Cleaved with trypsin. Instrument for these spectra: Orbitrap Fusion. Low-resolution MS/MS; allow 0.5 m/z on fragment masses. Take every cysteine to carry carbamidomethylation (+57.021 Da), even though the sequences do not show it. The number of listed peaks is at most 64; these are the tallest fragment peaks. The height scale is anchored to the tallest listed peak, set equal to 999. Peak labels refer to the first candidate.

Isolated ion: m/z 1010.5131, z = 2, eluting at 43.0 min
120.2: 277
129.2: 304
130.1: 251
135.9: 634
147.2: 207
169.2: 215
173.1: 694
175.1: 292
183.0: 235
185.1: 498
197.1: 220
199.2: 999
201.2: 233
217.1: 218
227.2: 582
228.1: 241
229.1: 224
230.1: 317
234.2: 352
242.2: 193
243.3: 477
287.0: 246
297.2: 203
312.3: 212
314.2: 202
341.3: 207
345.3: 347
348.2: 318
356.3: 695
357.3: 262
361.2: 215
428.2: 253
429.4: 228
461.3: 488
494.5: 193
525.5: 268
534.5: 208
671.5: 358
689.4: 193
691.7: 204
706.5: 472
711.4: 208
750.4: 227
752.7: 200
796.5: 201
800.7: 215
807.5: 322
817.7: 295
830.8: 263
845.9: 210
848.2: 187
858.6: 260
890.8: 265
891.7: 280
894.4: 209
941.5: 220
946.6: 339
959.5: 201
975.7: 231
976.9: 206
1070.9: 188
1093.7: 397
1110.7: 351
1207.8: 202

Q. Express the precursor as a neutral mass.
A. Result 2019.012 Da; calc: (m/z − 1.00728) × 2.

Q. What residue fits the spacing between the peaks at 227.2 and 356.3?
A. The residue mass of glutamate (E) is 129.0, which matches the gap of 129.1.

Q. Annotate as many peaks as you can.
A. 147.2 y1+ +K | 234.2 y2+ +S | 348.2 y3+ +N | 461.3 y4+ +L | 946.6 y8+ | 1093.7 y9+ +F | 1207.8 y10+ +N | 227.2 b2+ +II | 356.3 b3+ +E | 129.2 y1-H2O+ | 796.5 b7-NH3+ | 199.2 a2+ | 120.2 F immonium

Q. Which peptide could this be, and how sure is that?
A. IIELTDQNFEEQVLNSK
Certainty: confident

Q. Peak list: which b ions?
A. b2 and b3.